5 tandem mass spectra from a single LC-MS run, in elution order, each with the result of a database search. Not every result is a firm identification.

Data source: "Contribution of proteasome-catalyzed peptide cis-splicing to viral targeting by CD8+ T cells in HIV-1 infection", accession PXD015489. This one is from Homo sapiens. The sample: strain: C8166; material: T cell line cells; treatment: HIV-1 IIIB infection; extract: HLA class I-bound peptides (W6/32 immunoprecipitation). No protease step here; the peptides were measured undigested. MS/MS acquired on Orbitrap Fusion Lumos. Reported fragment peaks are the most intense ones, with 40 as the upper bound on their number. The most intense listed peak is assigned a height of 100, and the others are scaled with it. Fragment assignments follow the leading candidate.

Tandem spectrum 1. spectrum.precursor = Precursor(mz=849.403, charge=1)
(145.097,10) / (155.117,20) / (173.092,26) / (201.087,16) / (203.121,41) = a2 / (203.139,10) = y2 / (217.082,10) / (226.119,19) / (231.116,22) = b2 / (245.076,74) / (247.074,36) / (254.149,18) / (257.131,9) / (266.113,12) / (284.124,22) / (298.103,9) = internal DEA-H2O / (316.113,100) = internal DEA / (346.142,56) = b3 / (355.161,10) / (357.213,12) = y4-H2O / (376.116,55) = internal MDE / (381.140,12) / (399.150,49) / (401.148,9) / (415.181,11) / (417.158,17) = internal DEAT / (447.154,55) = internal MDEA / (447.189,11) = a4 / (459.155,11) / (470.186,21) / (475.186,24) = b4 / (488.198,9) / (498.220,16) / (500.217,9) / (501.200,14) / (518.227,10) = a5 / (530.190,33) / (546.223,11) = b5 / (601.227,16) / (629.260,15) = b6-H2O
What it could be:
#1 VMDEATAL [90%]
Chemical formula: C35H60N8O14S; Bonds covered: 5 of 7

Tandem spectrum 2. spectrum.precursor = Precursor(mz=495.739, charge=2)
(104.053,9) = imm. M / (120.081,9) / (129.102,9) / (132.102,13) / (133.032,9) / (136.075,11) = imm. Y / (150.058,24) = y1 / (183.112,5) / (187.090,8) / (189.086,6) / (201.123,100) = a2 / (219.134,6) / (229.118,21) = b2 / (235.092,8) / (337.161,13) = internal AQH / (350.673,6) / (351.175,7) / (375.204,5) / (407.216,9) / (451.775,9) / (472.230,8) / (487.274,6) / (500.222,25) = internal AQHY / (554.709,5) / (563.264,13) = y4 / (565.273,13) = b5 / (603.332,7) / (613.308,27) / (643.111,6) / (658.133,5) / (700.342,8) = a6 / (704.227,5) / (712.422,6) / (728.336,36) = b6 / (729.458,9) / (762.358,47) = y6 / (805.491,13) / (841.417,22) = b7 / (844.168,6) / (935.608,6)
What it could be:
#1 DLAQHYLM [85%]
Chemical formula: C44H67N11O13S; Bonds covered: 5 of 7

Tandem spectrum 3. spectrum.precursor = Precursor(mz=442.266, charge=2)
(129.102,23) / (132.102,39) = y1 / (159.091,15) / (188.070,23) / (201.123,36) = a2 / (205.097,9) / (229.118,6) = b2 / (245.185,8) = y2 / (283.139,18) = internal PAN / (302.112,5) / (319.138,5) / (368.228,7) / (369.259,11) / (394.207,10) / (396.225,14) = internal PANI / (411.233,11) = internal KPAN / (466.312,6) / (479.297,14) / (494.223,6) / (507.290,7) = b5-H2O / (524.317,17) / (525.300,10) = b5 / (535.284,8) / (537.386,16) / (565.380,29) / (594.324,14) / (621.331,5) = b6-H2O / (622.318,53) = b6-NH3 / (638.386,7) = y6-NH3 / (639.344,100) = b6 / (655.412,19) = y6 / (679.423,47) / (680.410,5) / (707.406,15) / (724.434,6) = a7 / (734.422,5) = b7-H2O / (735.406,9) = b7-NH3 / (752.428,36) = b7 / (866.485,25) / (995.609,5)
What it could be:
#1 DLKPANIL [80%]
#2 DLKPANLL [15%]

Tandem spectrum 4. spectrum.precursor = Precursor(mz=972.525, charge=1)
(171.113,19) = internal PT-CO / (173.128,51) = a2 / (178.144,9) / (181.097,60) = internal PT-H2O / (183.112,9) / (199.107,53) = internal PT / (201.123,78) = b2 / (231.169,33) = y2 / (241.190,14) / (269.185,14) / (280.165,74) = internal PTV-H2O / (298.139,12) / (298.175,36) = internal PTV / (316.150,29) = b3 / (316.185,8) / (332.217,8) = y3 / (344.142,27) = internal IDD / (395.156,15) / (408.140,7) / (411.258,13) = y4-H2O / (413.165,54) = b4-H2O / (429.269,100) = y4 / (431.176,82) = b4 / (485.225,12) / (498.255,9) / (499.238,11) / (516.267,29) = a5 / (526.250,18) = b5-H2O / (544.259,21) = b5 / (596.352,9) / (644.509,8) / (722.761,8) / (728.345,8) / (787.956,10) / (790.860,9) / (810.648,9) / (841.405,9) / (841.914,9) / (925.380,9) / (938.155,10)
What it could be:
#1 SIDDLPTVL [98%]
Chemical formula: C43H73N9O16; Bonds covered: 6 of 8

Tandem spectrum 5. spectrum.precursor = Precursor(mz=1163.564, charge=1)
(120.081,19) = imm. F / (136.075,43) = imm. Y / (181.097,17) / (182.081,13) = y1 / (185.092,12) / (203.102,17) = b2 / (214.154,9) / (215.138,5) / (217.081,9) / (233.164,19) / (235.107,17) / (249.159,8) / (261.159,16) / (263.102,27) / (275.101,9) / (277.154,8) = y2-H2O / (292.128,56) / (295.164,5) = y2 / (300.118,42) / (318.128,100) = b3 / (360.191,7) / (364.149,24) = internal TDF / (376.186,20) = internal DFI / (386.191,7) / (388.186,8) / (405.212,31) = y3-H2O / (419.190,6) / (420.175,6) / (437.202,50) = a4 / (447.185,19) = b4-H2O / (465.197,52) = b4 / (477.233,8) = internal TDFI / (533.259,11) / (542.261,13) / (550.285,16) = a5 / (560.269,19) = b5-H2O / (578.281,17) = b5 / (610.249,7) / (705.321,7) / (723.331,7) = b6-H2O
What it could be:
#1 TTDFIYQLY [99%]
Chemical formula: C56H78N10O17; Bonds covered: 6 of 8